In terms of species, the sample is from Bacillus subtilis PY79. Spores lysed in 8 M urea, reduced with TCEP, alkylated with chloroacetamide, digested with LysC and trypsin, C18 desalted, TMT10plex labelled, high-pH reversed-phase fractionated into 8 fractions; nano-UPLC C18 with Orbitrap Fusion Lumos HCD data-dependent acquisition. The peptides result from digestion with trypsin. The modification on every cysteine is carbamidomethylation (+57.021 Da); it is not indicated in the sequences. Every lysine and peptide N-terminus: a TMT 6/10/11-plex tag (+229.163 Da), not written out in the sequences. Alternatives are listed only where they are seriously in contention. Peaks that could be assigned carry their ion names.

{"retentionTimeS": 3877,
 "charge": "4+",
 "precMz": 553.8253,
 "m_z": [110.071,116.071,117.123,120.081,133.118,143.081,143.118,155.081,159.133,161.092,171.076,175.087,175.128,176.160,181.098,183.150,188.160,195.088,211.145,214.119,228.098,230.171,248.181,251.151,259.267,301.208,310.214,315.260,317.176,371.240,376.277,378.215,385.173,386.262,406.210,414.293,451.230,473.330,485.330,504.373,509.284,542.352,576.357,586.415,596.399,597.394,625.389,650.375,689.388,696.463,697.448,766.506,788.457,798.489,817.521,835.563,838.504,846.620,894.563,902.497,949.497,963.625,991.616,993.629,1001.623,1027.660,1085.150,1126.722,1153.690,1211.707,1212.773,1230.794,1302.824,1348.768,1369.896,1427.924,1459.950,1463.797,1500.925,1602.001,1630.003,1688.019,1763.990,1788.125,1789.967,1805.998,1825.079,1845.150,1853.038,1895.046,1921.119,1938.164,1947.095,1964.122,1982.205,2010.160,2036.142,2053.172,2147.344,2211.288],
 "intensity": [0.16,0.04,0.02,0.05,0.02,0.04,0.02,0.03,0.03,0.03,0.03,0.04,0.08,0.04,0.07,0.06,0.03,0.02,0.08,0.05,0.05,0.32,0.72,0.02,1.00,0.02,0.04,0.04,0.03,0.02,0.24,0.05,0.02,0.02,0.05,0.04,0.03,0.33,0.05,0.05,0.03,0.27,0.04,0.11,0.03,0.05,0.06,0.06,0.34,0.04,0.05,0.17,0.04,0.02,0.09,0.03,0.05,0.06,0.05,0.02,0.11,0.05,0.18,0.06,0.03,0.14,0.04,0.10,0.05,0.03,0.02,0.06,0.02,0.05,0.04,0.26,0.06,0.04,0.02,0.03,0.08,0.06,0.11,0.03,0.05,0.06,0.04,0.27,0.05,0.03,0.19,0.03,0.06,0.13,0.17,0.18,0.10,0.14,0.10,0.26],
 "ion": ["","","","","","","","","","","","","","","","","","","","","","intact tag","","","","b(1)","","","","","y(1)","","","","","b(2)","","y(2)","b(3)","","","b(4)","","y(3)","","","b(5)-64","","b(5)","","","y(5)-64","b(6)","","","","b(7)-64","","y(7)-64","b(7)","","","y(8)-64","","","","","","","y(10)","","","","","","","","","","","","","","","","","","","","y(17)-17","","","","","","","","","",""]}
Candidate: AIAGM(ox)VNVGVPGAPM(ox)LPK (0.90)
Mods: oxidation on M5 and oxidation on M15
Formula: C93[13C]8H172N22[15N]2O26S2
Calculated mass: 2211.2525 Da
Error: +8.8 ppm
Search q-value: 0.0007
Protein match: NAD-dependent malic enzyme 3 (malS, O34389)
Position in protein: 498-515
Order not shown by the fragments: G9-M15